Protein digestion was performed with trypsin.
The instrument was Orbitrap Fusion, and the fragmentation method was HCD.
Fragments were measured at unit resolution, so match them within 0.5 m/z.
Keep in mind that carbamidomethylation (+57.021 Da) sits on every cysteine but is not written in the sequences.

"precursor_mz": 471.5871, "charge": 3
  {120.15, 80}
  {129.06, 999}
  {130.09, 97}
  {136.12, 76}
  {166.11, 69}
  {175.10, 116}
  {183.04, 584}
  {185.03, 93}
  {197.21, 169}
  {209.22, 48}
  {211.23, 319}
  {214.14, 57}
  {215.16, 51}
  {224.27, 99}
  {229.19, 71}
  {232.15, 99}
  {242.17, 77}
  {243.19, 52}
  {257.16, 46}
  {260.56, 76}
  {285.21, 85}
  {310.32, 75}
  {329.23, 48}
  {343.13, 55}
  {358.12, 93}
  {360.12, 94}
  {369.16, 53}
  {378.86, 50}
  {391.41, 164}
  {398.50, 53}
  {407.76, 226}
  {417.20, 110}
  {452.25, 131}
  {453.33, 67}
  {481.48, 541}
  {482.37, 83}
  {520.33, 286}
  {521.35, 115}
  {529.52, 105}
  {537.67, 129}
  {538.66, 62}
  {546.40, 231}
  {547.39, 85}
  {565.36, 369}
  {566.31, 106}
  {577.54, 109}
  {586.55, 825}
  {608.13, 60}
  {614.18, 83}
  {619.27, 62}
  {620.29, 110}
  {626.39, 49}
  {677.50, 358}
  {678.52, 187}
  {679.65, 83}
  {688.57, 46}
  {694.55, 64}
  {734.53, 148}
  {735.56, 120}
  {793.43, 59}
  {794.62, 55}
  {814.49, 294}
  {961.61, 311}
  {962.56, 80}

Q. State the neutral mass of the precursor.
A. With 1.00728 as the proton mass, (m/z − 1.00728) × 3 = 1411.739 Da.

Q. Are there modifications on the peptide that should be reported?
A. No, nothing to report.

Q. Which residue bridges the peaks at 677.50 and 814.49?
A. gap=136.99; residue=histidine (H); residue mass=137.06

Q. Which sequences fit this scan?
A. KIPIFHMEAGNR (0.98)

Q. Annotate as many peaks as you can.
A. imm F at 120.15, y1 at 175.10, y4^2 at 209.22, b2-H2O at 224.27, b2 at 242.17, y3-NH3 at 329.23, b6-H2O^2 at 360.12, b6^2 at 369.16, y10^3 at 391.41, y7^2 at 407.76, y4 at 417.20, b4 at 452.25, y8^2 at 481.48, y5 at 546.40, y5 M+1 at 547.39, y10-H2O^2 at 577.54, y10^2 at 586.55, b11^2 at 620.29, y6 at 677.50, y6 M+1 at 678.52, y7 at 814.49, y8 at 961.61, y8 M+1 at 962.56

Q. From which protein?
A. UDP-N-acetylglucosamine 2-epimerase (TK0001_1609, A0A2N9ALI2), residues 109 to 120.

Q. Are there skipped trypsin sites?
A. Number missed: 1, directly after K1.